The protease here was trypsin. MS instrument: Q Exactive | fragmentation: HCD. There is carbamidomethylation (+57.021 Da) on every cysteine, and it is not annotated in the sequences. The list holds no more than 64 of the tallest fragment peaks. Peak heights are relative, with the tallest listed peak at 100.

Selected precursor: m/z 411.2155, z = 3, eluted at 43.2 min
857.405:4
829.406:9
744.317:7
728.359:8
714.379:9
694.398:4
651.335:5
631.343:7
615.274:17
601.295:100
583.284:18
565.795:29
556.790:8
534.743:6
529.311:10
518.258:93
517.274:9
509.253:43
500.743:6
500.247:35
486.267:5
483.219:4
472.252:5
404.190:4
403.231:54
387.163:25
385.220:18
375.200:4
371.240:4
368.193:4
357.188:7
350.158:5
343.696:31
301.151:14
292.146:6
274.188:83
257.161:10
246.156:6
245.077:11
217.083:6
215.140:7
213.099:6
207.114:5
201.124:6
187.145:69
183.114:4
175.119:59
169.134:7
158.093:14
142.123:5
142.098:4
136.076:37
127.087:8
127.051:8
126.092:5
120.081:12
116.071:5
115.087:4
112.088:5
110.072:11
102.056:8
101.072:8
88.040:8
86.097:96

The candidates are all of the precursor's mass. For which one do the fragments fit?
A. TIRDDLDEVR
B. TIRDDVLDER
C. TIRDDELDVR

A

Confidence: 99%
Explained peaks: immonium L/I 86.097 | immonium D 88.040 | immonium E 102.056 | immonium R-NH3 112.088 | y(1)-NH3 158.093 | y(1) 175.119 | a(2) 187.145 | b(2) 215.140 | DE-CO internal 217.083 | DE internal 245.077 | y(2)-NH3 257.161 | y(2) 274.188 | b(5)-H2O++ 292.146 | b(5)++ 301.151 | b(3) 371.240 | y(3)-H2O 385.220 | RDD internal 387.163 | y(3) 403.231 | b(4) 486.267 | y(4)-H2O 500.247 | y(8)-NH3++ 500.743 | y(8)++ 509.253 | y(4) 518.258 | y(9)-H2O++ 556.790 | y(9)++ 565.795 | b(5)-H2O 583.284 | b(5) 601.295 | y(5) 631.343 | b(6) 714.379 | y(6)-H2O 728.359 | b(7) 829.406